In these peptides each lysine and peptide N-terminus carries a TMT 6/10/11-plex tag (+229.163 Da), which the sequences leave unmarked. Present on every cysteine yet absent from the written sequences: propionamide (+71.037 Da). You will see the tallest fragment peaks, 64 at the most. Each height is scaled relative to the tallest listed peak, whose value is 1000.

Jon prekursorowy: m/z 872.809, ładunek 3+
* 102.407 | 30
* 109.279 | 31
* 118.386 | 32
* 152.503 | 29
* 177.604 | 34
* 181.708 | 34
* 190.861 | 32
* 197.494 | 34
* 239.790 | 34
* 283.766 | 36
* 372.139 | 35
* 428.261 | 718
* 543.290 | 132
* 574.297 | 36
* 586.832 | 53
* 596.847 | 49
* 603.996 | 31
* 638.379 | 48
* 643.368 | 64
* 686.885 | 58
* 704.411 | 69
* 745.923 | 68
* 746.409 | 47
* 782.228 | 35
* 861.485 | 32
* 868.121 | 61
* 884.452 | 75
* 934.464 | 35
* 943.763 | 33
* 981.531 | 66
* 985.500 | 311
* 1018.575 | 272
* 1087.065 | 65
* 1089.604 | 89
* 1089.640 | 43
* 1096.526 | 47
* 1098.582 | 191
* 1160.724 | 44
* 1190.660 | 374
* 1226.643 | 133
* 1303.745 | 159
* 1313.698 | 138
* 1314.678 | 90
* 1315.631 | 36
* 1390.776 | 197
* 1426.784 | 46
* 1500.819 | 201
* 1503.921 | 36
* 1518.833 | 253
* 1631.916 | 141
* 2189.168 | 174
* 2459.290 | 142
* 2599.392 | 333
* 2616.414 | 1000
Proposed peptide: KACADATLSQITNNIDPVGR
Est. probability: 0.99
Runners-up: none close
Mods: only the fixed ones | Elemental formula: C105[13C]8H192N30[15N]2O36S | Calculated monoisotopic mass: 2615.4107 Da | Intensity explained: 73% | Backbone bonds with an ion: 10 of 19 | Species: Mus musculus | Measured neutral mass: 2615.405 Da | Residues the ladder does not order: K1-D5, N13-I15, P17-R20
Explained peaks: y(4) = 428.261, y(5) = 543.290, b(7)-H2O^2+ = 586.832, b(8)-H2O^2+ = 643.368, b(9)-H2O^2+ = 686.885, y(8) = 884.452, y(9) = 985.500, b(5) = 1018.575, b(6) = 1089.604, y(10) = 1098.582, b(7) = 1190.660, y(11) = 1226.643, b(8) = 1303.745, y(12) = 1313.698, b(9) = 1390.776, y(13) = 1426.784, b(10)-H2O = 1500.819, b(10) = 1518.833, b(11) = 1631.916, b(16) = 2189.168, precursor = 2616.414

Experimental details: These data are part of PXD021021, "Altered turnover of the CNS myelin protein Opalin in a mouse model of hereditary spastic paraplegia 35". Sampled organism(s): Mus musculus. The study asks how loss of fatty acid 2-hydroxylase (FA2H), the cause of spastic paraplegia 35, changes the protein make-up of central nervous system myelin. Brain myelin from wild-type and FA2H knockout mice aged 6, 13 and 17 months was compared by TMT-labelled quantitative proteomics. Recorded for this sample: material: brain myelin; mixed conditions: wild type and FA2H knockout at 6, 13 and 17 months. Protein cleavage by trypsin. Instrument: LTQ Orbitrap Velos. Fragment peaks have been charge-reduced to 1+ wherever their charge could be determined.